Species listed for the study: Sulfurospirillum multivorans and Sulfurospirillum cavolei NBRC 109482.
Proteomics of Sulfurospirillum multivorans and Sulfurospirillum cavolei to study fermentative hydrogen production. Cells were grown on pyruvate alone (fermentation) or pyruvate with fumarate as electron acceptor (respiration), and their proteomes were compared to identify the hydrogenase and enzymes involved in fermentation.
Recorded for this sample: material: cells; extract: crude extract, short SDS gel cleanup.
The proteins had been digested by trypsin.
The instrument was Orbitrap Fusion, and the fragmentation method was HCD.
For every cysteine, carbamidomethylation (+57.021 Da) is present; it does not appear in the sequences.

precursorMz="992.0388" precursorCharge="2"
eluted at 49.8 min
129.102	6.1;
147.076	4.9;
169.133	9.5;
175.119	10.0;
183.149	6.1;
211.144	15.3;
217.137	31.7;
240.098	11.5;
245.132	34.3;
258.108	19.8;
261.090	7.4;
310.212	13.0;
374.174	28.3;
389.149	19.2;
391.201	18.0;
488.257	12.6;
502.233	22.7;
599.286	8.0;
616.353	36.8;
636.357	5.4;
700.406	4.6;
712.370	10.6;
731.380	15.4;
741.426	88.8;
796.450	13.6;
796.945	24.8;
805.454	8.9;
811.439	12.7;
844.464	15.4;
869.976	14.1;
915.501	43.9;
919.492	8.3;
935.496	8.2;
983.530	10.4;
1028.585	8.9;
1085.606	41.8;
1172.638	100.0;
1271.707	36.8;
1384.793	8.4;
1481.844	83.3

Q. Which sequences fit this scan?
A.
1. IMEQPLVSGIALDKNQAR, 0.99

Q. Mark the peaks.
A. [(1172.638, "y11"), (741.426, "y14^2"), (1481.844, "y14"), (915.501, "y8"), (1085.606, "y10"), (616.353, "y5"), (1271.707, "y12"), (245.132, "b2"), (217.137, "a2"), (374.174, "b3"), (796.945, "y15-17^2"), (502.233, "b4"), (258.108, "int. EQ"), (389.149, "int. MEQ"), (844.464, "y7"), (731.380, "y6"), (211.144, "int. PL"), (869.976, "y16^2"), (796.450, "y15-18^2"), (310.212, "int. PLV"), (811.439, "b7"), (488.257, "y4"), (240.098, "int. EQ-18"), (712.370, "b6"), (983.530, "parent-17^2"), (175.119, "y1"), (805.454, "y15^2"), (1028.585, "y9"), (1384.793, "y13"), (935.496, "y17^2"), (599.286, "b5"), (261.090, "int. ME"), (183.149, "int. PL-28"), (636.357, "y12^2")]

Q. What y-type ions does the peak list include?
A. y1, y4, y5, y6, y7, y8, y9, y10, y11, y12, y13, y14, y15, y16 and y17.

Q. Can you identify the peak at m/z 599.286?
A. Peak m/z 599.286 -> b5: the first 5 residues (IMEQP), charge 1+.

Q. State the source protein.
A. Aspartokinase (CFH80_03130, A0A2D3WGE7, Sulfurospirillum cavolei), residues 245 to 262; it is shared, with other genes numbering 1.

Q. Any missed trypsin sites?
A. 1 found, after K14.